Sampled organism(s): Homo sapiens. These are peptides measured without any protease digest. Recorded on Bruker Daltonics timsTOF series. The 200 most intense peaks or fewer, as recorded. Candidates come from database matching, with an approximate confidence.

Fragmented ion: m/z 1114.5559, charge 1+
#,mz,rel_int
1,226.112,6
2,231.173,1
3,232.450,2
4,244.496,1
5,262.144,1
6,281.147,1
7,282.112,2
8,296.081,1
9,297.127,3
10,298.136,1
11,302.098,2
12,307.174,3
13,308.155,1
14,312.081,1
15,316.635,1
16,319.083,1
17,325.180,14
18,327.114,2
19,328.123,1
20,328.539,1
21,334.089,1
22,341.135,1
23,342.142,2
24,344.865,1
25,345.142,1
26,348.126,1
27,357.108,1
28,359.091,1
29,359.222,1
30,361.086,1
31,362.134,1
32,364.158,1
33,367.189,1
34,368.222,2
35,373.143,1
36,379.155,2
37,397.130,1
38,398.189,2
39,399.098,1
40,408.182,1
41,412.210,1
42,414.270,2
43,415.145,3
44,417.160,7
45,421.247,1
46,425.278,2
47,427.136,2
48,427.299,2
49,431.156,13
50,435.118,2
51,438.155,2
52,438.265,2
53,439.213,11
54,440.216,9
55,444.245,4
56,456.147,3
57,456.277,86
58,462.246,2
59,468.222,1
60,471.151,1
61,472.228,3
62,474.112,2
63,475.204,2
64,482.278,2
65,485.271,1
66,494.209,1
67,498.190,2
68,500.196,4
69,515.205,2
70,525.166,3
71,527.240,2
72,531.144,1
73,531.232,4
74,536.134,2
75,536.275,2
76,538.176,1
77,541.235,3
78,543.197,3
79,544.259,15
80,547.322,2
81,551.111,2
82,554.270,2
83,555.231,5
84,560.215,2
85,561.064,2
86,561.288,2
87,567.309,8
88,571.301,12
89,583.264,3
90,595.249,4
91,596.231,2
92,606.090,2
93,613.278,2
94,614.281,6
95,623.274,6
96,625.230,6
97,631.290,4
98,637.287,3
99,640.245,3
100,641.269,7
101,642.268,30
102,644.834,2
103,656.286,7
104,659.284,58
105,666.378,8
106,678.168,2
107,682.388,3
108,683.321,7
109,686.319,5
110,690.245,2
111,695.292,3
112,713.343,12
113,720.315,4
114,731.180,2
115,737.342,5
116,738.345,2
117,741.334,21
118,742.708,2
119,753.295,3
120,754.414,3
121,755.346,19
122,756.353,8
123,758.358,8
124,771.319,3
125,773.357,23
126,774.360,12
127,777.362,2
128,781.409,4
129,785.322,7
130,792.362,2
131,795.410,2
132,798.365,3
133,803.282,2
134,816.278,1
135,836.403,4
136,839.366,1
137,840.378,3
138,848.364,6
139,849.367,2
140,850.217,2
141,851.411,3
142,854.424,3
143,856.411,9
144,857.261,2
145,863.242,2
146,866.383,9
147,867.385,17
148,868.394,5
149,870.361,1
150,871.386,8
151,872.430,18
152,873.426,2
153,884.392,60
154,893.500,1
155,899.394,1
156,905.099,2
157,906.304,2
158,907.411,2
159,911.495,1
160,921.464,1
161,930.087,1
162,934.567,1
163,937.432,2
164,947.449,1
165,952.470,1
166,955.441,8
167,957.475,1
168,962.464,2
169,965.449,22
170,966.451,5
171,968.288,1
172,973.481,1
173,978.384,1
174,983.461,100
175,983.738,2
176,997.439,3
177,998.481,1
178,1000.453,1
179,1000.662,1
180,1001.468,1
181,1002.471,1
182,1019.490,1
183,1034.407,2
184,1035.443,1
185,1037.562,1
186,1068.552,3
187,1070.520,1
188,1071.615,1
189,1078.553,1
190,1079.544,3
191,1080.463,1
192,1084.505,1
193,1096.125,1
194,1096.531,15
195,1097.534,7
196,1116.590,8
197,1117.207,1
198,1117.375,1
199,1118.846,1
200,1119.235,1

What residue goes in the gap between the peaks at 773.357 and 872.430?
The distance between the peaks is 99.073, which fits the residue mass of valine (V), 99.068.

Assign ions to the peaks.
int PQ 226.112, int PQV 325.180, y3 359.222, int SDDP 415.145, int VSDD 417.160, y4-H2O 438.265, int DPQV 440.216, y4 456.277, b5 544.259, y5-NH3 554.270, y5 571.301, a6 631.290, b6-H2O 641.269, b6 659.284, y7-H2O 755.346, y7-H2O 13C 756.353, y7 773.357, y7 13C 774.360, y8-H2O 854.424, b8-H2O 866.383, y8 872.430, y8 13C 873.426, b8 884.392, b9-H2O 965.449, b9-H2O 13C 966.451, b9 983.461, y9 1001.468, y9 13C 1002.471, parent-H2O 1096.531, parent-H2O 13C 1097.534

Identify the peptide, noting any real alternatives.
{"LEVSDDPQVL": "very strong, 99%"}

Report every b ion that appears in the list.
b5, b6, b8 and b9.